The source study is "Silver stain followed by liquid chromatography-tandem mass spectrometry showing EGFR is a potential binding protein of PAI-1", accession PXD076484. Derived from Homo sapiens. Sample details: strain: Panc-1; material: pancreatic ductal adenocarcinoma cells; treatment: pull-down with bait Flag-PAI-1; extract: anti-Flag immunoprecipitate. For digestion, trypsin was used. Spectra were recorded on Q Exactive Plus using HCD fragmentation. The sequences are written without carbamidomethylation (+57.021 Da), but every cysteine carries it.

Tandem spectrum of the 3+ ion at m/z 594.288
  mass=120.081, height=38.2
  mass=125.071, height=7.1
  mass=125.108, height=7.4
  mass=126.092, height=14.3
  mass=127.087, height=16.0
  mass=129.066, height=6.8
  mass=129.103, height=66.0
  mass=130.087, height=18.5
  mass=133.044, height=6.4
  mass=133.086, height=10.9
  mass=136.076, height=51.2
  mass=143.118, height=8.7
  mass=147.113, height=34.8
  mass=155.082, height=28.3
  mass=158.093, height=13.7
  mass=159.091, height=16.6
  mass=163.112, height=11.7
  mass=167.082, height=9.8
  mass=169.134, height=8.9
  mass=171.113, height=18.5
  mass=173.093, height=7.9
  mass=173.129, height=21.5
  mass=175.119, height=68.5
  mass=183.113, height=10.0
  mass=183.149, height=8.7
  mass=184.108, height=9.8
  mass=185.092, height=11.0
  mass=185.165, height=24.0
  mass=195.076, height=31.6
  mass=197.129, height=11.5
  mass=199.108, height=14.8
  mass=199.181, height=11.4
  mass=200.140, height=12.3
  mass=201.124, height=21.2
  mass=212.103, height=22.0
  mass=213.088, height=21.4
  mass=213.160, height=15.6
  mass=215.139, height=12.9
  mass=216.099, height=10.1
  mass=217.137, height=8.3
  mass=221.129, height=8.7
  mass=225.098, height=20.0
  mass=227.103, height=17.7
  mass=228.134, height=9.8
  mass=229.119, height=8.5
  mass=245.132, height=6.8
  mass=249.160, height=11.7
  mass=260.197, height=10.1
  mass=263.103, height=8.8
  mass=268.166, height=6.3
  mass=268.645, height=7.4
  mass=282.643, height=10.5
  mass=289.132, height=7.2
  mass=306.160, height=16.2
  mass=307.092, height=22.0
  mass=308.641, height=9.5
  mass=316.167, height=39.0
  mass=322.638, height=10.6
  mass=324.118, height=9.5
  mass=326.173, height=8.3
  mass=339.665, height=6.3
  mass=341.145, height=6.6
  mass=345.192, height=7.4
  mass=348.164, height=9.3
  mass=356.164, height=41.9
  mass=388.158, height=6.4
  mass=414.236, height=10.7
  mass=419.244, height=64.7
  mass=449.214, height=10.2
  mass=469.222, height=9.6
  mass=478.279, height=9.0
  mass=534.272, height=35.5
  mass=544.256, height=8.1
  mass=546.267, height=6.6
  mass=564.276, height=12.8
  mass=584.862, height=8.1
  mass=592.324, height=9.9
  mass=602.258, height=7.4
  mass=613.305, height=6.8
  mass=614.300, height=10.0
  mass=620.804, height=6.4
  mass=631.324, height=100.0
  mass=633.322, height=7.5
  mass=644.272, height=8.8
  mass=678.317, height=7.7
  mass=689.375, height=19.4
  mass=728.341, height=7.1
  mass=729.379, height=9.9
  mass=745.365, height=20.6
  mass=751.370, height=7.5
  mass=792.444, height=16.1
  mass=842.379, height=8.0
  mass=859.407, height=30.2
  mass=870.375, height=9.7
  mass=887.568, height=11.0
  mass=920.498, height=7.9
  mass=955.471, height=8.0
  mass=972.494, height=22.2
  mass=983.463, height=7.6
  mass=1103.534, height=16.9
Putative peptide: NPEISHMLNNPDIMR (99%)
Modified residues: none | Elemental formula: C74H121N23O24S2 | Bonds covered: 12 of 14 | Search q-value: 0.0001 | Source protein: Ubiquilin-1 (UBQLN1, Q9UMX0) | Species: Homo sapiens | Precursor neutral mass: 1779.842 Da | Stretches of unproven order: N1-P2, I4-S5
Matched peaks: y(5) = 631.32 | y(1) = 175.12 | y(3) = 419.24 | y(5)++ = 316.17 | y(4) = 534.27 | b(2)-NH3 = 195.08 | y(7) = 859.41 | y(8) = 972.49 | b(2) = 212.10 | y(6) = 745.37 | y(9) = 1103.53 | y(2) = 306.16 | y(1)-NH3 = 158.09 | PEISH internal = 564.28 | y(5)-NH3 = 614.30 | a(2) = 184.11 | ISHM internal = 469.22 | b(3)-NH3 = 324.12 | PDI internal = 326.17 | y(7)-NH3 = 842.38 | y(8)-NH3 = 955.47 | b(6) = 678.32 | y(2)-NH3 = 289.13 | y(6)-NH3 = 728.34 | b(3) = 341.15 | y(10)++ = 620.80 | b(6)++ = 339.67